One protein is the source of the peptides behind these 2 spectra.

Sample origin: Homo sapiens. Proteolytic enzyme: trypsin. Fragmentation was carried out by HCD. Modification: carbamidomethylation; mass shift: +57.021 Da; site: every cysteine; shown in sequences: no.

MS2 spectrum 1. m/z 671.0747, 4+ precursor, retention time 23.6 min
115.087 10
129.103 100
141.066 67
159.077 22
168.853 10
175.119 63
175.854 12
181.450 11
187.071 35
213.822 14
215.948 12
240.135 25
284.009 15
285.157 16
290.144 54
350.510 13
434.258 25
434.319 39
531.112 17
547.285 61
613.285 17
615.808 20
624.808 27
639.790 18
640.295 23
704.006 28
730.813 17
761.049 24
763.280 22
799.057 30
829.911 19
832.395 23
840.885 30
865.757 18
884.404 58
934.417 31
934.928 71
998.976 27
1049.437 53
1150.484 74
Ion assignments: 175.119 y1 | 290.144 y2 | 547.285 y4 | 934.417 y7 | 1049.437 y8 | 1150.484 y9 | 639.790 y10++ | 840.885 y14++ | 884.404 y15++ | 934.928 y16++ | 998.976 y17++ | 704.006 y18+++ | 832.395 y22+++ | 187.071 b2 | 159.077 a2 | 285.157 internal-NGI | 640.295 y10++ isotope
Best candidate: ADTNGIIKTSTTAEKTDEEEKEDR, probability 0.99

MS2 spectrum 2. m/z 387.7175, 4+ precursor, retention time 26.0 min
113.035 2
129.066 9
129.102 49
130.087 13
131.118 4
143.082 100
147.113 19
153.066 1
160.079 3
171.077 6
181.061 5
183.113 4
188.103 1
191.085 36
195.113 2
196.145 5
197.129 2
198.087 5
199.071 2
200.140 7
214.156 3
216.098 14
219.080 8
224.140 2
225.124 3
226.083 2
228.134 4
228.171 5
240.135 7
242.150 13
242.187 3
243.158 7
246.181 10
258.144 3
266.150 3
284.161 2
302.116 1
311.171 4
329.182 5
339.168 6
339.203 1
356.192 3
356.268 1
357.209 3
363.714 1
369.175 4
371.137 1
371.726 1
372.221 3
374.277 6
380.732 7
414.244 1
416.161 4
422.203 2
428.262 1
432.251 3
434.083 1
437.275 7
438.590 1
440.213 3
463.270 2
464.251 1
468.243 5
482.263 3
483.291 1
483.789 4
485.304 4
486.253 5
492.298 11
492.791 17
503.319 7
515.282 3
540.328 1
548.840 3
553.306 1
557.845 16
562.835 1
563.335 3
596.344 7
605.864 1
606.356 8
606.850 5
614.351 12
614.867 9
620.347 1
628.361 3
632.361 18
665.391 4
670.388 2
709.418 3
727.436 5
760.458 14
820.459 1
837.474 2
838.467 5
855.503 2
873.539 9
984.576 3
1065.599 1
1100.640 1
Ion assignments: 147.113 y1 | 246.181 y2 | 374.277 y3 | 503.319 y4 | 632.361 y5 | 760.458 y6 | 380.732 y6++ | 873.539 y7 | 437.275 y7++ | 557.845 y9++ | 614.867 y10++ | 665.391 y11++ | 219.080 b2 | 129.102 y1-H2O | 130.087 y1-NH3 | 228.171 y2-H2O | 356.268 y3-H2O | 485.304 y4-H2O | 243.158 y4-H2O++ | 614.351 y5-H2O | 371.726 y6-H2O++ | 372.221 y6-NH3++ | 984.576 y8-NH3 | 492.298 y8-H2O++ | 492.791 y8-NH3++ | 548.840 y9-H2O++ | 605.864 y10-H2O++ | 606.356 y10-NH3++ | 302.116 b3-H2O | 416.161 b4-H2O | 191.085 a2 | 188.103 internal-TN-CO | 198.087 internal-TN-H2O | 200.140 internal-NL-CO | 214.156 internal-LQ-CO | 216.098 internal-TN | 228.134 internal-NL | 240.135 internal-KE-H2O | 242.150 internal-LQ | 242.187 internal-IK | 258.144 internal-KE | 311.171 internal-TNL-H2O | 329.182 internal-TNL | 356.192 internal-NLQ | 486.253 internal-EEKV | 515.282 internal-KEEK
Best candidate: SMTNLQIKEEKVK, probability 0.99

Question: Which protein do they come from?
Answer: ATP-dependent RNA helicase DDX19A (DDX19A, Q9NUU7).

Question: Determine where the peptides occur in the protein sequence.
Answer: SMTNLQIKEEKVK (19-31), ADTNGIIKTSTTAEKTDEEEKEDR (32-55).

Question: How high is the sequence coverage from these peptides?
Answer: covered=37; length=478 residues; coverage=8%